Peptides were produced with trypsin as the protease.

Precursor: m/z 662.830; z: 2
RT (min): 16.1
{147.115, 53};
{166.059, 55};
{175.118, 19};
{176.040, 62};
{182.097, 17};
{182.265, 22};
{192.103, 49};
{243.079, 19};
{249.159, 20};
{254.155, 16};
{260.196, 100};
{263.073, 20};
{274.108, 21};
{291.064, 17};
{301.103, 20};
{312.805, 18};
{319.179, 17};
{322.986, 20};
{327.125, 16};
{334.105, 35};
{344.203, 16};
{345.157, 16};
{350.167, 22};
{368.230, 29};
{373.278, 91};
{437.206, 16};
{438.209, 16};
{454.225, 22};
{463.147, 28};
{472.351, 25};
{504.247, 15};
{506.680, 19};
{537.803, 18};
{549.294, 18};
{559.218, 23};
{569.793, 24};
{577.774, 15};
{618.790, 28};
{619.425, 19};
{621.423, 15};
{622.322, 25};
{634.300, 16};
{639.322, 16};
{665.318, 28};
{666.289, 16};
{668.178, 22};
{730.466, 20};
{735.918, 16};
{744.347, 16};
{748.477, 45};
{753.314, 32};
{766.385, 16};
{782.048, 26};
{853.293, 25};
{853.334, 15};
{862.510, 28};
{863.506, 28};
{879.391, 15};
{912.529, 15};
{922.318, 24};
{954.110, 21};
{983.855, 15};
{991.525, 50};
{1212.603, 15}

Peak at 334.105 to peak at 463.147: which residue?
It works out to 129.042, which fits glutamate (E) (residue mass 129.043).

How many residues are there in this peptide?
Its length is 11 residues.

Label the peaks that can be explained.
{"260.196": "y2", "373.278": "y3", "147.115": "y1", "334.105": "b3", "618.790": "y10-17^2+", "463.147": "b4", "863.506": "y7 iso1", "862.510": "y7", "472.351": "y4", "853.293": "b7", "569.793": "y9^2+", "619.425": "y5"}

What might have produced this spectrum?
ADM[Oxidation]ENEFVLIK
How sure: 0.99
Also possible: none close

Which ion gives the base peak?
At m/z 260.196 the ion is y2, which denotes the last 2 residues (IK), charge 1+.